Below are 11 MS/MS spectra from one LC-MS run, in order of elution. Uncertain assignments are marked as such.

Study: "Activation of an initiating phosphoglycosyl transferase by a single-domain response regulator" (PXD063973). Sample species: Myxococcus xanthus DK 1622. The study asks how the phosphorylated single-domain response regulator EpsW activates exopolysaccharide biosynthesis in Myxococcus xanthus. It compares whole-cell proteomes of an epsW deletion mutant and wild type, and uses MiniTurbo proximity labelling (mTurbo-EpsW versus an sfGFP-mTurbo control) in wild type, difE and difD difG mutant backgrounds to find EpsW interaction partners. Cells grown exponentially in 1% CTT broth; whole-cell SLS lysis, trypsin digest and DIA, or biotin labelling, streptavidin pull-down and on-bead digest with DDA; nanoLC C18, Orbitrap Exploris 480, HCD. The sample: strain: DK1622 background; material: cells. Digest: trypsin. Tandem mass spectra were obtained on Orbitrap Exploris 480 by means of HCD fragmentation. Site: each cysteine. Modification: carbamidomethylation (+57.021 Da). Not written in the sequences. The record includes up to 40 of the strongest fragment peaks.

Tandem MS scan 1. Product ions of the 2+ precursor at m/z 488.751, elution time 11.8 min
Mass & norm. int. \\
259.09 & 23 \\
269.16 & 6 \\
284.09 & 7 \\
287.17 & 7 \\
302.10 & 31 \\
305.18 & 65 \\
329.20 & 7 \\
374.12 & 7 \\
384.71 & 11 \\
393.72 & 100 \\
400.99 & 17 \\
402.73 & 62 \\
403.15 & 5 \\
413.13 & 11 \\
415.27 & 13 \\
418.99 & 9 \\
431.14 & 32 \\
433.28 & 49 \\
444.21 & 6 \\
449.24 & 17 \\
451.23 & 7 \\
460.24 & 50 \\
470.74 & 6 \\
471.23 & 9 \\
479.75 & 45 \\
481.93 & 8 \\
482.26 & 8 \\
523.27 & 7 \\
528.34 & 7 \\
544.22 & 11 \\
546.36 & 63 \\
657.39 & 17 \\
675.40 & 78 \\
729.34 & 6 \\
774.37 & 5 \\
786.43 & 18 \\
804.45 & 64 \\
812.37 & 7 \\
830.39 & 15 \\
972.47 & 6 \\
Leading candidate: GDEEIKGTK
Conf.: 0.99
Formula: C40H69N11O17 | Cleavages seen: 8 of 8
Peak labels: y3+ at 305.18, y4+ at 433.28, y5+ at 546.36, y6+ at 675.40, y7+ at 804.45, y7++ at 402.73, y8++ at 460.24, b3+ at 302.10, b4+ at 431.14, b5+ at 544.22, b7+ at 729.34, b8+ at 830.39, y3-H2O+ at 287.17, y4-H2O+ at 415.27, y6-H2O+ at 657.39, y6-H2O++ at 329.20, y7-H2O+ at 786.43, y7-H2O++ at 393.72, y8-H2O++ at 451.23, b3-H2O+ at 284.09, b4-H2O+ at 413.13, b8-H2O+ at 812.37, parent-H2O++ at 479.75, internal EE at 259.09, internal DEE at 374.12

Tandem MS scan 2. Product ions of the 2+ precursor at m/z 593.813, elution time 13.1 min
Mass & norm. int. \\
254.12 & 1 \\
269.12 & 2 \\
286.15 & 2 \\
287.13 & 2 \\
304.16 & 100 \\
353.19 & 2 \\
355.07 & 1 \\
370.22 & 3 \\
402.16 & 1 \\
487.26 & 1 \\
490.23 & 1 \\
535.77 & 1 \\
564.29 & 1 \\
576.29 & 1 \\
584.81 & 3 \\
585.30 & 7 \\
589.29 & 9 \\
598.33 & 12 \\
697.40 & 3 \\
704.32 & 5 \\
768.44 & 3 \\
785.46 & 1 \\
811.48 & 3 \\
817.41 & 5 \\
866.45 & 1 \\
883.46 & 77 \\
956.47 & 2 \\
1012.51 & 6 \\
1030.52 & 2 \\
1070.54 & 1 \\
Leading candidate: VNRIDVADER
Conf.: 0.99
Formula: C48H83N17O18 | Cleavages seen: 8 of 9
Peak labels: y2+ at 304.16, y4+ at 490.23, y5+ at 589.29, y6+ at 704.32, y7+ at 817.41, y8++ at 487.26, b3+ at 370.22, b5+ at 598.33, b6+ at 697.40, b7+ at 768.44, b8+ at 883.46, b9+ at 1012.51, y2-H2O+ at 286.15, y2-NH3+ at 287.13, y3-NH3+ at 402.16, y8-NH3+ at 956.47, y9-NH3++ at 535.77, b3-NH3+ at 353.19, b8-NH3+ at 866.45, parent-H2O++ at 584.81, parent-NH3++ at 585.30

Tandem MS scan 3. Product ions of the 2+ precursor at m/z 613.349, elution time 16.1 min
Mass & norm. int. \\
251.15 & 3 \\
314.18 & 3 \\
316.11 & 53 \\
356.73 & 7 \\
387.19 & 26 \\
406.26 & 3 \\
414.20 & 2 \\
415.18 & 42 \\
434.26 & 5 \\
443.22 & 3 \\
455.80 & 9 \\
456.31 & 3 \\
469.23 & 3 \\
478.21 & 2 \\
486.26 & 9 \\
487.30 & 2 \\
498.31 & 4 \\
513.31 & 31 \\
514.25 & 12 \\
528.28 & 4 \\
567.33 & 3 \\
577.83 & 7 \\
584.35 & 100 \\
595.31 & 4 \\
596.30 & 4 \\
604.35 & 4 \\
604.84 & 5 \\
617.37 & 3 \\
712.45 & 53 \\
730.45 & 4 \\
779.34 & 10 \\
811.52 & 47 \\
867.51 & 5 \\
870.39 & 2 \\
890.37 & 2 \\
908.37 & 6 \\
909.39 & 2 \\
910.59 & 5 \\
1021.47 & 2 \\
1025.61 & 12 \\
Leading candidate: AEDVVKPALQR
Conf.: 0.99
Formula: C53H92N16O17 | Cleavages seen: 7 of 10
Peak labels: y4+ at 487.30, y5+ at 584.35, y6+ at 712.45, y6++ at 356.73, y7+ at 811.52, y7++ at 406.26, y8+ at 910.59, y8++ at 455.80, y9+ at 1025.61, y9++ at 513.31, y10++ at 577.83, b3+ at 316.11, b4+ at 415.18, b5+ at 514.25, y5-NH3+ at 567.33, a4+ at 387.19, a5+ at 486.26, parent-H2O++ at 604.35, parent-NH3++ at 604.84

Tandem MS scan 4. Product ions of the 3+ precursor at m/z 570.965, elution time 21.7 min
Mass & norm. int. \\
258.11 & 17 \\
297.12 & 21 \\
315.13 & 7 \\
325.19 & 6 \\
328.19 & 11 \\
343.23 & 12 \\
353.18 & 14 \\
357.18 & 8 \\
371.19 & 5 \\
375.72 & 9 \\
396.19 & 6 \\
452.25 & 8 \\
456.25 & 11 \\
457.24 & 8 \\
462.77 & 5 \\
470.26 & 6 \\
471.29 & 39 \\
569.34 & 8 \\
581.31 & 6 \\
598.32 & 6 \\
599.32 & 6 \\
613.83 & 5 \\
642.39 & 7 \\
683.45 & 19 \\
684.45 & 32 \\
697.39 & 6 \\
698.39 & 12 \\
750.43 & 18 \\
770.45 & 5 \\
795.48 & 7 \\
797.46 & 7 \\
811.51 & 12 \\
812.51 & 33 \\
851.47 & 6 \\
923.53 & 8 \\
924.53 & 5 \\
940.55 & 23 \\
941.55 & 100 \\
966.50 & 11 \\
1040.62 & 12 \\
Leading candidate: EGQVAFIDTPGIHQAK
Conf.: 0.90
Formula: C76H119N21O24 | Cleavages seen: 5 of 15
Peak labels: y7+ at 750.43, y7++ at 375.72, y8+ at 851.47, y9+ at 966.50, y11++ at 613.83, b3+ at 315.13, b3-H2O+ at 297.12, b4-H2O+ at 396.19

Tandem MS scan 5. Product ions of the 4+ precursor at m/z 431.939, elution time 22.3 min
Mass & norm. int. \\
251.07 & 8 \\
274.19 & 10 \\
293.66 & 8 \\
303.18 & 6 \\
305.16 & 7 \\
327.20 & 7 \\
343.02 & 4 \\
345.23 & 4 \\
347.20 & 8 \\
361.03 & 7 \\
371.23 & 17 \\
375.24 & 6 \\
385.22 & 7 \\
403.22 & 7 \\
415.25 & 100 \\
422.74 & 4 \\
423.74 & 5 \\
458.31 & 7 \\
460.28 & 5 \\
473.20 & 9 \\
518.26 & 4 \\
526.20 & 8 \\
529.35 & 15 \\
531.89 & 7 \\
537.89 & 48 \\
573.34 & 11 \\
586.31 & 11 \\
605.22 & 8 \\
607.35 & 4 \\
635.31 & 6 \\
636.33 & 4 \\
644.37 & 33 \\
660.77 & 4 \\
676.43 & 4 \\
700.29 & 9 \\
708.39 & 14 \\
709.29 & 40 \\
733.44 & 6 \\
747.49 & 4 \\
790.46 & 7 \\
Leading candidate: IGHPSEMFNVGDEVR and a calcium ion in place of two protons (+37.947 Da), position not fixed by the fragments
Conf.: 0.90
Peak labels: y2+ at 274.19, y11++ at 660.77, y12++ at 709.29, y14+++ at 537.89, b9++ at 526.20, y3-H2O+ at 385.22, y12-H2O++ at 700.29

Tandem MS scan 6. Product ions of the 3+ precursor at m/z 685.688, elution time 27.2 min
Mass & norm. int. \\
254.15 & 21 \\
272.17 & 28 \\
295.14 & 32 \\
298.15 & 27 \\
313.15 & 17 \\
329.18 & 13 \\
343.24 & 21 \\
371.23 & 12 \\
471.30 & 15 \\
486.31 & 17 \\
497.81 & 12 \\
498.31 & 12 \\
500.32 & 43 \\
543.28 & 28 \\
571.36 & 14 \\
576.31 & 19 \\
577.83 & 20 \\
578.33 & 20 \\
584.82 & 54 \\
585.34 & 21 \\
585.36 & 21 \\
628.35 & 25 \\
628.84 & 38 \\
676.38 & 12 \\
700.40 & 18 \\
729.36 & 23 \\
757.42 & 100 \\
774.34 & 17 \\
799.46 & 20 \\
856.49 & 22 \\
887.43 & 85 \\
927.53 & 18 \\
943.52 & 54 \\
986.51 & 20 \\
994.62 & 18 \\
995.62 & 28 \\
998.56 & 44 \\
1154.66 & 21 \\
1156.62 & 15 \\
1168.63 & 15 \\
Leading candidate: SAWKDDALPQSVGDVTLPR
Conf.: 0.99
Formula: C90H143N25O30 | Cleavages seen: 8 of 18
Peak labels: y2+ at 272.17, y4+ at 486.31, y6+ at 700.40, y7+ at 757.42, y8+ at 856.49, y9+ at 943.52, y11+ at 1168.63, y11++ at 584.82, b7+ at 774.34, b8+ at 887.43, y11-NH3++ at 576.31, internal PQS-H2O at 295.14, internal PQS at 313.15

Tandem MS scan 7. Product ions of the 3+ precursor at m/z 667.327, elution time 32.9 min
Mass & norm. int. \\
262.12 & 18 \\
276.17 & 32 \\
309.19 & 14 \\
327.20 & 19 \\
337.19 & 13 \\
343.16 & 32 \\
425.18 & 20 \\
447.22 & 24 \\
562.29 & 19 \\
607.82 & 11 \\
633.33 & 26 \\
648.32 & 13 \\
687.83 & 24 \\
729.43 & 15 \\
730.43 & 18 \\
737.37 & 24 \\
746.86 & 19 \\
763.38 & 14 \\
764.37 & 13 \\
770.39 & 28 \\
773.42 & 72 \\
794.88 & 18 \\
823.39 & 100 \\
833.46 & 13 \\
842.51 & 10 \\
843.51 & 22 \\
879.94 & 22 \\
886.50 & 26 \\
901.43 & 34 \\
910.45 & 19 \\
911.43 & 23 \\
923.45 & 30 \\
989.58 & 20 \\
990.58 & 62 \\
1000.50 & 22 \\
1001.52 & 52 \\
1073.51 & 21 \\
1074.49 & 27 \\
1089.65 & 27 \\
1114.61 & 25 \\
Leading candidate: GPSLGDVCTLVMHAASASAR
Conf.: 0.99
Formula: C82H138N26O28S2 | Cleavages seen: 13 of 19
Peak labels: y6+ at 562.29, y7+ at 633.33, y8+ at 770.39, y9+ at 901.43, y10+ at 1000.50, y12++ at 607.82, y13++ at 687.83, y14++ at 737.37, y15++ at 794.88, y16++ at 823.39, y17++ at 879.94, y18++ at 923.45, y19+++ at 648.32, b4-H2O+ at 337.19

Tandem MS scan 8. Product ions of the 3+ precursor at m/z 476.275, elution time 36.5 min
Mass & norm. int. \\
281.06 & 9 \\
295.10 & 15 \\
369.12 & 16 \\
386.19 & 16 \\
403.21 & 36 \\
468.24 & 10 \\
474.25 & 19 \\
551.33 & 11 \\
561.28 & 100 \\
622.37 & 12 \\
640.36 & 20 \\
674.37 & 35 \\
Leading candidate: QVLLDALISAPMR
Conf.: 0.90
Formula: C63H111N17O18S | Cleavages seen: 5 of 12
Peak labels: y3+ at 403.21, y4+ at 474.25, y5+ at 561.28, y6+ at 674.37, b6+ at 640.36, y3-NH3+ at 386.19, b5-H2O+ at 551.33, b6-H2O+ at 622.37

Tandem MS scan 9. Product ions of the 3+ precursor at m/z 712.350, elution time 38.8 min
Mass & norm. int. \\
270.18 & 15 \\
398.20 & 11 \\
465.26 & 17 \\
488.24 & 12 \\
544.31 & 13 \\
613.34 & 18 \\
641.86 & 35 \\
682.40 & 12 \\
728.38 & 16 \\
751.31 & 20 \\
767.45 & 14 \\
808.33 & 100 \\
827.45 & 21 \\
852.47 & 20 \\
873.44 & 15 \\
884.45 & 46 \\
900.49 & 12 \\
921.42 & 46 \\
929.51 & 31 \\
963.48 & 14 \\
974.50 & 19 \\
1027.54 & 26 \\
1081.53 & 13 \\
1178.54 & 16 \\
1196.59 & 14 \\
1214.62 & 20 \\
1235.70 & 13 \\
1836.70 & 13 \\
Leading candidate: VLADLSEVEAWLGSSDADEK at M+1
Conf.: 0.90
Formula: C92H144N22O36 | Cleavages seen: 7 of 19
Peak labels: y7+ at 751.31, y8+ at 808.33, y9+ at 921.42, y11+ at 1178.54, b7+ at 728.38, b8+ at 827.45, b10+ at 1027.54

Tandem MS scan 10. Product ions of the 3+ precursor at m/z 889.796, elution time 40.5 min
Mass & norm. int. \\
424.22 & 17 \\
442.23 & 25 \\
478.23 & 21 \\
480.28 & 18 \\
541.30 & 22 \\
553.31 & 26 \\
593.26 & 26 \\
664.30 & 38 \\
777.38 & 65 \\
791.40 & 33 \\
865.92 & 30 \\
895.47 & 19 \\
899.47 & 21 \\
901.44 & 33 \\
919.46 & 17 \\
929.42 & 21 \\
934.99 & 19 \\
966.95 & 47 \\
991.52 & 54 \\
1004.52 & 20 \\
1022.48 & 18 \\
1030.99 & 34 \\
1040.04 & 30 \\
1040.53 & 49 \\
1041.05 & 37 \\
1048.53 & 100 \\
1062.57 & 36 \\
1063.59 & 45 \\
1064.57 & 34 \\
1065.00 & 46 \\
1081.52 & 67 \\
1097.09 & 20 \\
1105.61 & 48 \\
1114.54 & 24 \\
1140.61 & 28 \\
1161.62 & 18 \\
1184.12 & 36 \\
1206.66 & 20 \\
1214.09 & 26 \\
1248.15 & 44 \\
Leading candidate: LGETDAVIAGGAEAAITPLGLGGFSVMK plus a sodium ion in place of a proton (+21.982 Da), site not determined
Conf.: 0.40
Also possible: something else (confidence 0.60)
Peak labels: y9+ at 895.47, y11+ at 1105.61, y11++ at 553.31, y12+ at 1206.66, y19++ at 899.47, y20++ at 934.99, y21++ at 991.52, y22++ at 1041.05

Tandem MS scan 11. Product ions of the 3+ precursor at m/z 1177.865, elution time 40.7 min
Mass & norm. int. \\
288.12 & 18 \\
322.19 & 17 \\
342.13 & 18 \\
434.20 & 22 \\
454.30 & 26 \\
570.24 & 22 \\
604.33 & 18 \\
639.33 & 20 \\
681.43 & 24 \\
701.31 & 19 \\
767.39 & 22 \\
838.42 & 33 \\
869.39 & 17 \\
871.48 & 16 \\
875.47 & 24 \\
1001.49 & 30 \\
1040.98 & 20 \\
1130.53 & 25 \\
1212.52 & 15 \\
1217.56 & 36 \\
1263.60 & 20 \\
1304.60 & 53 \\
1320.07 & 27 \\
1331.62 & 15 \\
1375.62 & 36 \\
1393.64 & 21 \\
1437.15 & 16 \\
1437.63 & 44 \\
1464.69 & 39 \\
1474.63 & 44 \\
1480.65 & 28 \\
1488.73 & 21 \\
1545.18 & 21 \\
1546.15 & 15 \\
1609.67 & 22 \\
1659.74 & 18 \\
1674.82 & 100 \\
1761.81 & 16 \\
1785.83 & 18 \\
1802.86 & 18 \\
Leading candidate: TLVEESSFDTDDLPDEIDLASSEYAQSMVFR and a sodium ion in place of a proton (+21.982 Da), position not fixed by the fragments
Conf.: 0.90
Peak labels: y2+ at 322.19, y5+ at 639.33, y6+ at 767.39, y7+ at 838.42, y8+ at 1001.49, y9+ at 1130.53, y10+ at 1217.56, y11+ at 1304.60, y12+ at 1375.62, y13+ at 1488.73, y23++ at 1320.07, y25++ at 1437.15, y26++ at 1480.65, y27++ at 1545.18, y28++ at 1609.67